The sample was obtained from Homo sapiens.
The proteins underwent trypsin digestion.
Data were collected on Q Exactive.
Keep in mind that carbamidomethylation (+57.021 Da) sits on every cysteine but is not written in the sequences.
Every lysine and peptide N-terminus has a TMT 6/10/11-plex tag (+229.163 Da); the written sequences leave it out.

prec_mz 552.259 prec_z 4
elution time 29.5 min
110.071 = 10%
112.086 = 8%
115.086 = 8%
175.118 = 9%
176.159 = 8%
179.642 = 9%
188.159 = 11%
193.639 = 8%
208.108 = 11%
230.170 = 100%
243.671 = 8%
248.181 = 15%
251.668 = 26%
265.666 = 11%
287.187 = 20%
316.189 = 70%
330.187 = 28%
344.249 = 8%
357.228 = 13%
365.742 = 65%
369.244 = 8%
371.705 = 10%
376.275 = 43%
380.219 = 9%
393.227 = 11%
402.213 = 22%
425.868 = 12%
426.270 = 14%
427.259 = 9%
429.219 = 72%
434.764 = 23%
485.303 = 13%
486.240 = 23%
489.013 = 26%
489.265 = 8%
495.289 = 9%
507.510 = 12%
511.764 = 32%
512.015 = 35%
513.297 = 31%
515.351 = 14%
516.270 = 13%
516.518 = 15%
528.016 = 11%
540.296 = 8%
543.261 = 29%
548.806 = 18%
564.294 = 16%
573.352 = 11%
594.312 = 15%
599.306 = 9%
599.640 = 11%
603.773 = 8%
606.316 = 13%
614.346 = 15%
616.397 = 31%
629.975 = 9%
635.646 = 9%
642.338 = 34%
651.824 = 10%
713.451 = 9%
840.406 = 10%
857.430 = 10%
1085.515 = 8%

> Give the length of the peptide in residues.
Residues: 14.

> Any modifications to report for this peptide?
Yes, the following: oxidation on M5 and phosphorylation on S10.

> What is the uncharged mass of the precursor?
2205.007 Da, calculated as (m/z − 1.00728) × 4.

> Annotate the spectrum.
y1 +K: 376.275
y4^2 +PTR: 365.742
b1^2 +R: 193.639
b3^2 +GS: 265.666
b4^2 +E: 330.187
y2-NH3: 515.351
y3-NH3: 616.397
y4-NH3: 713.451
y4-NH3^2: 357.228
y8-H3PO4^2: 594.312
y9-H3PO4^2: 651.824
b2-NH3: 426.270
b3-NH3: 513.297
b4-NH3: 642.338
b6-CH4SO: 857.430
b8-CH4SO: 1085.515
imm(R-NH3): 112.086
whole tag: 230.170

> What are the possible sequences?
1. RGSEM[Oxidation]DNNCS[Phospho]PTRK	confident, 99%

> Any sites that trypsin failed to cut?
Total missed: 2 (after R1 and R13).

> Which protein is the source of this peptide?
Methyl-CpG-binding domain protein 4 (MBD4, O95243), residues 378 to 391.

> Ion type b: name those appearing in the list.
b1, b3 and b4.